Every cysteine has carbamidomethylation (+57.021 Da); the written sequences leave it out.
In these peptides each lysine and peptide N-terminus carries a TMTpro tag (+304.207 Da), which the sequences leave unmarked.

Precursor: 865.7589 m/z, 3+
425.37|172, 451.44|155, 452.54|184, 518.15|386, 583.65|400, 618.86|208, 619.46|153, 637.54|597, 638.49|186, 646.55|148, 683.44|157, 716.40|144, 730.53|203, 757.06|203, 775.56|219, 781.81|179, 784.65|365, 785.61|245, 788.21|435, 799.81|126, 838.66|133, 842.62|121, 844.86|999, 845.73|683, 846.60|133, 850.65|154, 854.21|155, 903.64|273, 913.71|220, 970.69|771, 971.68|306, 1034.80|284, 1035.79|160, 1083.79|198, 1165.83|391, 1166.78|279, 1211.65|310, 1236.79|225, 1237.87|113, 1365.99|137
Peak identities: 425.37: y3 +LHR; 637.54: y5 +PD; 784.65: y6 +F; 913.71: y7 +E; 970.69: y8 +G; 1083.79: y9 +I; 781.81: y13(2+); 646.55: b3 +DLL; 775.56: b4 +E; 903.64: b5 +Q; 452.54: b5(2+); 1034.80: b6 +M; 518.15: b6(2+); 1165.83: b7 +M; 583.65: b7(2+); 1236.79: b8 +A; 1365.99: b9 +E; 683.44: b9(2+); 757.06: b10(2+) +M(ox); 638.49: y5 13C; 971.68: y8 13C; 1035.79: b6 13C; 1166.78: b7 13C; 1237.87: b8 13C
ID: DLLEQMMAEM(ox)IGEFPDLHR
Match probability: 99%
Mods: oxidation on M10 | Monoisotopic mass: 2594.2504 Da | Precursor error: +1.7 ppm | Share of listed intensity explained: 60% | Bond coverage: 13 of 18 | From protein: TraB domain-containing protein (TRABD, Q9H4I3) | Protein positions: 235-253 | Order not fixed by the main ion series: D1-L3, P15-D16, L17-R19

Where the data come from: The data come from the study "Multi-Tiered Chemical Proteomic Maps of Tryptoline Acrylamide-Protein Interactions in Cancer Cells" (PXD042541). In terms of species, the sample is from Homo sapiens. The sample: strain: Ramos; material: cells. The digest was prepared with trypsin. Fragmentation method: CID. MS2 resolution: low (0.5 m/z tolerance).